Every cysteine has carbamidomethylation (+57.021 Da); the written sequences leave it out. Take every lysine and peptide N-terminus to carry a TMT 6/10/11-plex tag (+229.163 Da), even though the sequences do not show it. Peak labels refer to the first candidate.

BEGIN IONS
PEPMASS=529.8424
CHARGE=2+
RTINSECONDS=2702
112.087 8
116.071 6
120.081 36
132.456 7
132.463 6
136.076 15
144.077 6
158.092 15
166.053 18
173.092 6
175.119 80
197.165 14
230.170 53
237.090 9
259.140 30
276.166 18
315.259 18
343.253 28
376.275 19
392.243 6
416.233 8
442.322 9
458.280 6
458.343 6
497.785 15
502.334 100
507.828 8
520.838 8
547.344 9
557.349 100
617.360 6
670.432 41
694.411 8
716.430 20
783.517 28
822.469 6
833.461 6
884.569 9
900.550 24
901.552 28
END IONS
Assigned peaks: y1 +R = 175.119, y2 +T = 276.166, y4 +LL = 502.334, y5 +D = 617.360, y6 +V = 716.430, b1 +I = 343.253, b2 +V = 442.322, b3 +D = 557.349, b4 +L = 670.432, b5 +L = 783.517, b6 +T = 884.569, y1-17 = 158.092, y2-17 = 259.140, a1 = 315.259, parent-18^2 = 520.838, imm(R-17) = 112.087, intact tag = 230.170
Top candidate: IVDLLTR
Est. probability: 99%
Modified residues: only the fixed ones; Elemental formula: C45[13C]4H88N11[15N]O13; Precursor error: +0.4 ppm; Intensity explained: 68%; Protein: Adenylosuccinate synthetase (purA, A0ABX6NJT5); Location: 19-25; Precursor neutral mass: 1057.670 Da

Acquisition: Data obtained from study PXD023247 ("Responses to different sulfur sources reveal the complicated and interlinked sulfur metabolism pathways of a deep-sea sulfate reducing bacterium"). Biological source: Oceanidesulfovibrio marinus. Experimental condition: run type: fraction series; strain: CS1; material: cells. Protein cleavage by trypsin. Measured on Q Exactive Plus (HCD).